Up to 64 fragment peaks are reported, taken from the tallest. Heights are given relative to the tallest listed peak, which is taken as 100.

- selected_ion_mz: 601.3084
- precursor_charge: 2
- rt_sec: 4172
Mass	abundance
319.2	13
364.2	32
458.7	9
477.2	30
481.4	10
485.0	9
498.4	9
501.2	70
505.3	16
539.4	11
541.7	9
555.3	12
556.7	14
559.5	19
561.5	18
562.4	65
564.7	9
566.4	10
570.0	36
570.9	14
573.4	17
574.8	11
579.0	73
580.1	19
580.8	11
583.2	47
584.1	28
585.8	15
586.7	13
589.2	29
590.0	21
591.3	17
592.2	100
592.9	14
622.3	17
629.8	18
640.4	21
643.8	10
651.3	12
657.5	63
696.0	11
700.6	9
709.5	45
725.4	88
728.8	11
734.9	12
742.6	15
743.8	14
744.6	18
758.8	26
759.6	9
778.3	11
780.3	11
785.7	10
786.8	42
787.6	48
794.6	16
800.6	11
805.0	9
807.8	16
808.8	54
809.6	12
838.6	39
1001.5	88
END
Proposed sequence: SIYLYGSVN(deam)GK
How sure: very likely
Could also be: none found
PTMs: deamidation on N9
Elemental formula: C55H84N12O18
Precursor error: -0.3 ppm
Bonds covered: 6 of 10
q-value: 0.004
Observed mass: 1200.602 Da
Peak identities: [(319.2, "y3"), (364.2, "b3"), (477.2, "b4"), (501.2, "y9++"), (505.3, "y5"), (562.4, "y6"), (592.2, "parent-H2O++"), (622.3, "b5-H2O"), (640.4, "b5"), (725.4, "y7"), (838.6, "y8"), (1001.5, "y9")]

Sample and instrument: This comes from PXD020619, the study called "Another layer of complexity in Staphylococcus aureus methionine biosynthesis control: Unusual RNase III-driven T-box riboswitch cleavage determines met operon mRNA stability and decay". Species: Staphylococcus aureus subsp. aureus str. Newman. Sample details: strain: Newman; material: cells; medium: chemically defined medium without methionine; treatment: methionine addition after methionine deprivation; dose: 10 mM methionine; time: 60 min after methionine addition; method: Orbitrap Elite, label-free. Proteolytic enzyme: trypsin. Fragmentation was carried out by CID. Expect fragment mass errors of up to 0.5 m/z.